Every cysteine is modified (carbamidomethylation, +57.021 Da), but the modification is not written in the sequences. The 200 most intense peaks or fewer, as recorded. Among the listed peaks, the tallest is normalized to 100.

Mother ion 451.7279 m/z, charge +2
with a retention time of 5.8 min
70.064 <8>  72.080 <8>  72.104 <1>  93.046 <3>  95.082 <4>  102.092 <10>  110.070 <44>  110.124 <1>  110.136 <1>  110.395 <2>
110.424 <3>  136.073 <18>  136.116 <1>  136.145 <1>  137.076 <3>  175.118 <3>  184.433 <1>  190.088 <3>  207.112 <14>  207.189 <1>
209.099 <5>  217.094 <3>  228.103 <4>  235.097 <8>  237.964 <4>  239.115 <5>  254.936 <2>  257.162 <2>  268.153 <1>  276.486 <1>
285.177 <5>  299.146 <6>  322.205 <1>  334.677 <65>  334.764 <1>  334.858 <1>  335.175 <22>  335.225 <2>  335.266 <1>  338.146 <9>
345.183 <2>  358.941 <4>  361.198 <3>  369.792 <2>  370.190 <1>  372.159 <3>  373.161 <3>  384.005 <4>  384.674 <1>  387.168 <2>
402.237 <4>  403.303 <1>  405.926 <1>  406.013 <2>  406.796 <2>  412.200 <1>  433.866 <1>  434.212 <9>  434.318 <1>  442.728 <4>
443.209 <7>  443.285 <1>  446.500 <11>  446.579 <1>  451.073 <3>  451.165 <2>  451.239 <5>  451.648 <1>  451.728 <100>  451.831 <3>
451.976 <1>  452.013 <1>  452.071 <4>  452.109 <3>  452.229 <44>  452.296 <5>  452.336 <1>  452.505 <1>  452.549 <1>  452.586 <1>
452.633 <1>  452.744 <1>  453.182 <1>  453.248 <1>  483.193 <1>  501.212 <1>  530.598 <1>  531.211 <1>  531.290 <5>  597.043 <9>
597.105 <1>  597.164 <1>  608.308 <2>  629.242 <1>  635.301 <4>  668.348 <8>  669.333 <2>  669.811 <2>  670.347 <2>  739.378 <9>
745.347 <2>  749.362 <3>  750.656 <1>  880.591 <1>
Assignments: precursor 2+ = 451.73, y5 2+ = 334.68, H immonium = 110.07, Y immonium = 136.07, a2 = 207.11, int AHE = 338.15, y6 = 739.38, V immonium = 72.08, y5 = 668.35, precursor-NH3 2+ = 443.21, y4 = 531.29, precursor-H2O 2+ = 442.73, Y immonium M+1 = 137.08, b2-H2O = 217.09, y1 = 175.12, y2-NH3 = 257.16, b4 = 501.21, b4-H2O = 483.19, y6 2+ = 370.19
Sequences that fit:
  YAHEQVR (prob. 90%)
Modifications: none
Formula: C39H59N13O12
Precursor error: +0.7 ppm
Share of listed intensity explained: 53%
From protein: Cytochrome B (norB, I3R6L7)
Location: 145-151
Organism: Haloferax mediterranei

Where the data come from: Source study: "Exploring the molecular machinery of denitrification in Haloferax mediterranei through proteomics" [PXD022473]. The sample was obtained from Haloferax mediterranei ATCC 33500. Conditions of this sample: strain: R-4 (ATCC 33500); material: membrane fraction (detergent micelles); genotype: wild type; treatment: anaerobic with 50 mM nitrate (denitrifying); time: 6 days anaerobic incubation; medium: 20% salt water with 0.5% yeast extract; extract: Triton X-100 solubilised membrane proteins; method: reversed-phase peptide LC, positive ESI QTOF, Auto MS/MS. The digestion used trypsin. The method of fragmentation was CID.